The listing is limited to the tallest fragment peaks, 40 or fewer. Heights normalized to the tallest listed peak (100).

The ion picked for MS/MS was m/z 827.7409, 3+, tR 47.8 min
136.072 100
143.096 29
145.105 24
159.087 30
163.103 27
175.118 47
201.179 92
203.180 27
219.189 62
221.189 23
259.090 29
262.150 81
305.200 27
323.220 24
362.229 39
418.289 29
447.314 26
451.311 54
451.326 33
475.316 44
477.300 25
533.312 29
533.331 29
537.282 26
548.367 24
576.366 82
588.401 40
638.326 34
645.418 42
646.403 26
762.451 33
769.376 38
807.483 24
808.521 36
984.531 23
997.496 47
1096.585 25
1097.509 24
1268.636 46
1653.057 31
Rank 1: (+304.21)-ATVWVDGISYTSQMTFSQR (good, 90%)
PTMs: an iTRAQ 8-plex tag on the N-terminus | Calculated mass: 2480.2313 Da | Mass error: -12.2 ppm | Share of listed intensity explained: 20% | Bond coverage: 7 of 18 | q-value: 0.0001 | Protein match: DRBM domain-containing protein (Ahy_B03g063009, A0A444ZVY1) | Protein positions: 82-100 | Taxon: Arachis hypogaea | Neutral mass: 2480.201 Da
Ions assigned: 576.366 b3 | 175.118 y1 | 769.376 y6 | 638.326 y5 | 762.451 b4 | 537.282 y4 | 477.300 b2 | 548.367 a3

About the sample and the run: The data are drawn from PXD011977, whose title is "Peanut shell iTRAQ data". The analysed material came from Arachis hypogaea. The sample: run type: fraction series; material: shell; extract: high-pH reversed-phase peptide fraction; itraq channels: mixed treatment conditions. Protein cleavage by trypsin. Which instrument? TripleTOF 5600.